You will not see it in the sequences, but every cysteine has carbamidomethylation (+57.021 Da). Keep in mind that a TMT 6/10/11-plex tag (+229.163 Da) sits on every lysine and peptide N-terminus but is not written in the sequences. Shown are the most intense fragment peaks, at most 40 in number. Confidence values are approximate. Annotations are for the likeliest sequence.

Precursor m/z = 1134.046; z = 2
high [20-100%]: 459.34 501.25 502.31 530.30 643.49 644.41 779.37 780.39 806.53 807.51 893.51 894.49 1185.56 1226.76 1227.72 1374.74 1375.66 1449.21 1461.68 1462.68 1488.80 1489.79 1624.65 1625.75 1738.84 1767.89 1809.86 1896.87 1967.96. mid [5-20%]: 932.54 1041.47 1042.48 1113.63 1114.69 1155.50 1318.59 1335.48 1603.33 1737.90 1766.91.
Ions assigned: 501.25: y3; 779.37: y5; 894.49: y6; 1041.47: y7; 1374.74: y10; 1461.68: y11; 1624.65: y12; 1737.90: y13; 459.34: b3; 530.30: b4; 643.49: b5; 806.53: b6; 893.51: b7; 1113.63: b9; 1226.76: b10; 1488.80: b12; 1766.91: b14; 932.54: b8-H2O; 644.41: b5 isotope; 780.39: y5 isotope; 1042.48: y7 isotope; 1227.72: b10 isotope
Possible peptides:
#1 AASAIYSGYIFDYDYYR: 99%
Mods: only the fixed ones | Chemical formula: C105[13C]4H148N21[15N]O31 | Calculated monoisotopic mass: 2266.0785 Da | Share of listed intensity explained: 51% | Backbone bonds with an ion: 10 of 16 | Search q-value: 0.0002

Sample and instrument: Sample species: Homo sapiens. The study develops small-molecule molecular glues that reprogram the CRL4-CRBN E3 ligase to degrade the Treg transcription factor Helios. Global proteomics in Jurkat cells treated with DMSO (triplicate) or 1 µM of compound ALV1 or ALV2 for 4 hours assesses degradation selectivity, with all conditions multiplexed in one TMT 11-plex pool analysed as 24 fractions. Experimental condition: run type: fraction series; strain: Jurkat; material: cells; health: T-cell acute lymphoblastic leukemia cell line; time: 4 hours; tmt channels: vehicle (DMSO) x3, ALV1 1 µM, ALV2 1 µM; fraction: 9. The proteins underwent trypsin digestion. Instrument and fragmentation method: Orbitrap Fusion Lumos, CID. Low-resolution MS/MS; allow 0.5 m/z on fragment masses.